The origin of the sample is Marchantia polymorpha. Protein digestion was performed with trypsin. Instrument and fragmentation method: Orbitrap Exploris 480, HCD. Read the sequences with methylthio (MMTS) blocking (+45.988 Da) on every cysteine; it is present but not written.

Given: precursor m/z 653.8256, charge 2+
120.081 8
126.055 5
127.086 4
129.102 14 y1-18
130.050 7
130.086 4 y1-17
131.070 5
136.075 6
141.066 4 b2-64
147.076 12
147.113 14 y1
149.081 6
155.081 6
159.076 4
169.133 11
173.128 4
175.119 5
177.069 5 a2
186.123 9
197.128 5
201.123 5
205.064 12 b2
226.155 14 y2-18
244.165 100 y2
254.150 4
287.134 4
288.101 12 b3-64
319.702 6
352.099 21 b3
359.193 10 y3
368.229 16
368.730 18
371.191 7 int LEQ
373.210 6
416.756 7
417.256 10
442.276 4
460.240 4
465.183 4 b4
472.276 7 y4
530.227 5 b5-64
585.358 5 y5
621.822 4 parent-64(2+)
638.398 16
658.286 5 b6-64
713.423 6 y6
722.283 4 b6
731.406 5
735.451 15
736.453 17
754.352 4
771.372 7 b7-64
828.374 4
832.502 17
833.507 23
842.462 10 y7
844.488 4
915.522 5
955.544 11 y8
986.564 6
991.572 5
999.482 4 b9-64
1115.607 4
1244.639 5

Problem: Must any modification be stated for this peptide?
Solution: Yes, list oxidation on M1 and oxidation on M3.

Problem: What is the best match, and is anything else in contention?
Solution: M[Oxidation]GM[Oxidation]LEQIIDPK
Reliability: 90%
Also possible: none
Likely co-fragmented peptide: LSEEDAAEEAALKEEAVR, charge 3, m/z 653.99; its peaks: y1 = 175.12, b2 = 201.12, y6 = 731.41, y7 = 844.49, y8 = 915.52, y9 = 986.56, y10 = 1115.61, y11 = 1244.64